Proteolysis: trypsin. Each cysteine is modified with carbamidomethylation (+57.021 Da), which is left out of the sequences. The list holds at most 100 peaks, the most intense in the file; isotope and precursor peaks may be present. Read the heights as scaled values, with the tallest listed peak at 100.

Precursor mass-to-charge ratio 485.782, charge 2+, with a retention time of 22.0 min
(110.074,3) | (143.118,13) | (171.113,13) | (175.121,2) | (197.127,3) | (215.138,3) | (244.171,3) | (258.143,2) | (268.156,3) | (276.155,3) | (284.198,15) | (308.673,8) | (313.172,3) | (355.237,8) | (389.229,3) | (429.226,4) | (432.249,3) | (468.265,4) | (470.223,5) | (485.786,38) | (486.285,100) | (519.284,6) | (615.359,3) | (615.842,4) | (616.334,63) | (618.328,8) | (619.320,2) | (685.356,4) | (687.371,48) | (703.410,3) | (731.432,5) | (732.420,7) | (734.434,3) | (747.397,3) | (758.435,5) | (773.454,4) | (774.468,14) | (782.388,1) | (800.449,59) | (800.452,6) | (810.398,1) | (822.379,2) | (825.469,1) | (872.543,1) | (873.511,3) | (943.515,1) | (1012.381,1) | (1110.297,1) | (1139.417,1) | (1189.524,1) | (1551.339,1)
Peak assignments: 276.155 -> y2 | 432.249 -> y4 | 519.284 -> y5 | 616.334 -> y6 | 308.673 -> y6^2 | 687.371 -> y7 | 800.452 -> y8 | 171.113 -> b2 | 284.198 -> b3 | 355.237 -> b4 | 258.143 -> y2-18 | 143.118 -> a2 | 485.786 -> precursor^2
Assignment: AVIAPSGVEK
ID confidence: secure, 99%
Calculated mass: 969.5495 Da
Explained intensity: 45%
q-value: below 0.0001
Measured neutral mass: 969.549 Da
Residues whose order the peaks leave open: A1-V2, G7-V8, E9-K10